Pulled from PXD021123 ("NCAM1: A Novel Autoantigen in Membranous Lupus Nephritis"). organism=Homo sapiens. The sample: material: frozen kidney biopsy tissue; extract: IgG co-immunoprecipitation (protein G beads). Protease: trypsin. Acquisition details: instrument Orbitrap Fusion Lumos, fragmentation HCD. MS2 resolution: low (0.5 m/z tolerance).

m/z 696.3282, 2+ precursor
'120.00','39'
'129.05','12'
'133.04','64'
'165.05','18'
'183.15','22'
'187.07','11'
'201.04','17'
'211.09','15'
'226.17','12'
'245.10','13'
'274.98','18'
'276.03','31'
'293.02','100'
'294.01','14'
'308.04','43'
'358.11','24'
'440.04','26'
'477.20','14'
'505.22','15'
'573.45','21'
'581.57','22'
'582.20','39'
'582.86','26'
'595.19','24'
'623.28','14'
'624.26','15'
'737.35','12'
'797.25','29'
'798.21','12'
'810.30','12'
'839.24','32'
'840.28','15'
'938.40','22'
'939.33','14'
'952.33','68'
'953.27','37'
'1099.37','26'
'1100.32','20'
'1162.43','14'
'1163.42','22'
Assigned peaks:
120.00 → Imm-F
133.04 → y1
274.98 → y2-18
276.03 → b2
293.02 → y2
440.04 → y3
595.19 → b5
797.25 → y6
798.21 → y6 iso1
839.24 → b7
840.28 → b7 iso1
952.33 → b8
953.27 → b8 iso1
1099.37 → b9 or y9-17
Proposed peptide: KFSTMPFLFC(cam)N [99%]
Modifications: carbamidomethylation on C10 | Calculated mass: 1390.6414 Da | Precursor error: +0.3 ppm | Explained intensity: 52% | Backbone bonds with an ion: 6 of 10 | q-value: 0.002 | Species: Homo sapiens | Measured neutral mass: 1390.642 Da | Specificity: one end was not made by the enzyme | Order not shown by the fragments: K1-F2, S3-M5, P6-F7